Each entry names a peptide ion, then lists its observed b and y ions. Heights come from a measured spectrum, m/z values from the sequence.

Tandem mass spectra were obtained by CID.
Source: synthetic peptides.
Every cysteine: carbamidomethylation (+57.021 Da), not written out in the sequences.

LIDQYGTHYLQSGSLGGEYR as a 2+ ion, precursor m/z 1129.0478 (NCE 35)
338.18 10 y2
467.22 3 y3
470.26 2 b4
524.25 10 y4
527.25 2 y10^2
581.27 27 y5
633.32 6 b5
690.35 2 b6
694.35 13 y6
733.85 6 y13^2
781.38 13 y7
782.38 3 b14^2
784.38 3 y14^2
791.39 5 b7
838.41 34 y8
867.43 6 b16^2
894.42 21 y16^2
895.94 3 b17^2
925.44 84 y9
928.45 32 b8
958.45 35 y17^2
960.46 5 b18^2
1015.96 65 y18^2
1041.99 3 b19^2
1053.50 68 y10
1072.51 8 y19^2
1091.52 52 b9
1166.58 100 y11
1204.60 47 b10
1329.64 69 y12
1332.66 50 b11
1419.69 13 b12
1466.70 77 y13
1476.71 6 b13
1563.74 13 b14
1567.75 19 y14
1624.77 56 y15
1676.83 16 b15
1733.85 10 b16
1787.83 13 y16
1790.87 3 b17
1915.89 3 y17
1919.91 16 b18

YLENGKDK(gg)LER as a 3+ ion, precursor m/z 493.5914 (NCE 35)
277.15 11 b2
406.20 2 b3
417.25 1 y3
480.27 5 y7^2
537.29 19 y8^2
601.81 100 y9^2
658.35 19 y10^2

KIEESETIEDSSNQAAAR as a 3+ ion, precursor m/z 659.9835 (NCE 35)
242.19 1 b2
246.16 37 y2
258.65 2 y5^2
315.67 5 y6^2
317.19 49 y3
358.68 2 b6^2
359.19 7 y7^2
371.23 6 b3
388.23 62 y4
402.70 13 y8^2
409.20 4 b7^2
460.22 20 y9^2
465.74 11 b8^2
500.27 10 b4
516.29 61 y5
524.74 15 y10^2
530.26 41 b9^2
581.28 6 y11^2
587.30 25 b5
630.33 52 y6
631.80 100 y12^2
674.81 8 b12^2
696.32 2 y13^2
716.35 14 b6
717.36 49 y7
731.83 16 b13^2
739.84 4 y14^2
795.86 89 b14^2
804.40 31 y8
817.39 36 b7
831.38 88 b15^2
866.90 94 b16^2
868.88 4 y16^2
902.42 90 b17^2
919.42 42 y9
925.42 2 y17^2
930.48 59 b8
1048.47 20 y10
1059.52 26 b9
1174.55 11 b10
1261.58 3 b11
1262.60 3 y12
1348.61 3 b12
1462.65 2 b13

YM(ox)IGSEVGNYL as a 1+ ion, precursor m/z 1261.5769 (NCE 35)
424.19 1 b3
481.21 4 b4
565.30 8 y5
568.24 2 b5
694.34 6 y6
697.29 12 b6
781.37 5 y7
796.35 33 b7
838.39 12 y8
853.38 12 b8
951.48 45 y9
967.42 35 b9
1098.51 2 y10
1130.48 100 b10

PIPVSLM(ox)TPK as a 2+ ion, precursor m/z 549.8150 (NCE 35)
211.14 16 b2
444.75 100 y8^2
692.36 4 y6
888.49 89 y8

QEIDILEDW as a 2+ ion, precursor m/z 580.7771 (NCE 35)
205.10 27 y1
258.11 2 b2
320.12 33 y2
371.19 7 b3
449.17 24 y3
486.22 11 b4
562.25 100 y4
599.30 18 b5
675.33 9 y5
712.39 29 b6
841.43 36 b7
956.46 42 b8
1032.49 4 y8

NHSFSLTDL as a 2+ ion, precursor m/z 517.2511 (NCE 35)
247.13 61 y2
252.11 2 b2
339.14 1 b3
343.67 5 b6^2
348.18 41 y3
394.19 13 b7^2
451.70 100 b8^2
460.23 6 y8^2
461.26 21 y4
486.21 24 b4
548.29 8 y5
573.24 14 b5
686.33 70 b6
782.39 2 y7
787.37 100 b7
902.40 83 b8

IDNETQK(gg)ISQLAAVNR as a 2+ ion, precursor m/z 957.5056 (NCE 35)
289.16 14 y2
388.23 20 y3
459.27 43 y4
472.20 6 b4
528.77 1 b8^2
530.30 36 y5
572.29 2 b9^2
573.25 3 b5
643.39 34 y6
671.38 3 y11^2
692.86 1 b11^2
701.31 12 b6
721.91 6 y12^2
728.38 4 b12^2
763.89 2 b13^2
771.45 17 y7
786.43 6 y13^2
813.43 3 b14^2
843.45 37 y14^2
858.48 100 y8
870.45 2 b15^2
900.96 37 y15^2
943.45 12 b7
971.56 37 y9
1056.53 38 b8
1143.56 9 b9
1213.70 19 y10
1271.62 12 b10
1341.76 9 y11
1384.71 21 b11
1442.81 7 y12
1455.74 25 b12
1526.78 14 b13
1625.85 25 b14
1739.89 5 b15

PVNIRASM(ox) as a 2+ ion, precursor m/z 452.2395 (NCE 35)
166.05 10 y1
197.13 22 b2
253.09 4 y2
311.17 12 b3
324.12 3 y3
354.18 1 y6^2
369.72 9 b7^2
403.71 3 y7^2
424.26 18 b4
480.22 13 y4
580.36 6 b5
593.31 16 y5
651.39 5 b6
707.35 100 y6
738.43 11 b7
806.42 10 y7

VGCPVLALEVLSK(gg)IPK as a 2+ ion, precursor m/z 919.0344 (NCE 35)
317.13 8 b3
357.25 32 y3
414.18 6 b4
513.25 12 b5
514.31 4 y8^2
599.39 32 y4
606.37 3 y10^2
626.33 24 b6
662.91 2 y11^2
686.42 100 y5
697.37 27 b7
712.45 5 y12^2
740.91 2 b13^2
760.97 25 y13^2
797.46 3 b14^2
799.50 46 y6
810.45 24 b8
840.99 17 y14^2
845.98 6 b15^2
869.50 7 y15^2
898.57 40 y7
939.50 17 b9
1027.61 56 y8
1038.57 30 b10
1140.70 57 y9
1151.65 38 b11
1211.74 69 y10
1238.68 6 b12
1324.82 32 y11
1423.89 2 y12
1480.82 22 b13
1520.94 26 y13
1593.90 63 b14

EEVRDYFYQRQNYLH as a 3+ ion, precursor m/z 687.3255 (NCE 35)
269.16 1 y2
629.29 6 b5
716.34 7 y10^2
814.88 10 b12^2
896.41 23 b13^2
939.42 28 b7
952.95 100 b14^2